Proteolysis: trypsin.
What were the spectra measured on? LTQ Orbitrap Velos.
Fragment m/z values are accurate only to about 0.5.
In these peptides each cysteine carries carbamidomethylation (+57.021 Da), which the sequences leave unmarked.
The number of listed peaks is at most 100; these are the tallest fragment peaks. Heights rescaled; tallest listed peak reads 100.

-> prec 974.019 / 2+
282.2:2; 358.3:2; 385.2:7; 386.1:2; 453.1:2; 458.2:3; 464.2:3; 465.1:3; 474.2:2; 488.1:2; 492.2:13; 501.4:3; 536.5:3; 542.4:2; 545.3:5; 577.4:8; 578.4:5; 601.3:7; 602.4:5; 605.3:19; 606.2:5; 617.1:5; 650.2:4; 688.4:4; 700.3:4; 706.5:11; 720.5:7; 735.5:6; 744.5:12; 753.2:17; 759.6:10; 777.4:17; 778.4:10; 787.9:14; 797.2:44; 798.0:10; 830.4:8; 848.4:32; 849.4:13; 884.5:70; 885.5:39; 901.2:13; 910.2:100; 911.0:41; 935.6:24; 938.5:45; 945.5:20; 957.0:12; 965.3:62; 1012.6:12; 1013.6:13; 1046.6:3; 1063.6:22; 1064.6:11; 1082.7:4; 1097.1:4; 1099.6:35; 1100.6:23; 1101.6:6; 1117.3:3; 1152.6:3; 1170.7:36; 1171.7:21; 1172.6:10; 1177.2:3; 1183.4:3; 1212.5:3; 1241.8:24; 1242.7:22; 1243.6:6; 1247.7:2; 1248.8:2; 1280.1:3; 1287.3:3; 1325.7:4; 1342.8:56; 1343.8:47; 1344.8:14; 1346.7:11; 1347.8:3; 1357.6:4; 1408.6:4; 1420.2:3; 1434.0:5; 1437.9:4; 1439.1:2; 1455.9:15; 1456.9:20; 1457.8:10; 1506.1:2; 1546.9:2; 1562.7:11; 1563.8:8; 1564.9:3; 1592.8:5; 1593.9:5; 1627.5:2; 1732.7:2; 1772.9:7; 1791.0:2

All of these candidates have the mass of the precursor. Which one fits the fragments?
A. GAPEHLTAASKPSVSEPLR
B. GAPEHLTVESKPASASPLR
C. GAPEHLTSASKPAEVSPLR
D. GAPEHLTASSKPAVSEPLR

A, i.e. GAPEHLTAASKPSVSEPLR. A count of matched b and y ions gives 27 for A, 17 for B, 19 for C and 22 for D.

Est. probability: 99%
Peak annotations: 385.2 y3; 386.1 y3 isotope; 474.2 b5-H2O; 492.2 b5; 577.4 a6; 601.3 y5; 605.3 b6; 606.2 b6 isotope; 688.4 b7-H2O; 706.5 b7; 759.6 b8-H2O; 777.4 b8; 778.4 b8 isotope; 787.9 y15-H2O^2+; 797.2 y15^2+; 848.4 b9; 849.4 b9 isotope; 884.5 y8; 885.5 y8 isotope; 901.2 y17-H2O^2+; 910.2 y17^2+; 935.6 b10; 945.5 y18^2+; 965.3 precursor-H2O^2+; 1012.6 y9; 1046.6 b11-NH3; 1063.6 b11; 1064.6 b11 isotope; 1082.7 y10-NH3; 1099.6 y10; 1100.6 y10 isotope; 1152.6 y11-H2O; 1170.7 y11; 1171.7 y11 isotope; 1241.8 y12; 1242.7 y12 isotope; 1247.7 b13; 1325.7 y13-NH3; 1342.8 y13; 1343.8 y13 isotope; 1346.7 b14; 1347.8 b14 isotope; 1437.9 y14-H2O; 1455.9 y14; 1562.7 b16; 1563.8 b16 isotope; 1592.8 y15; 1593.9 y15 isotope; 1772.9 b18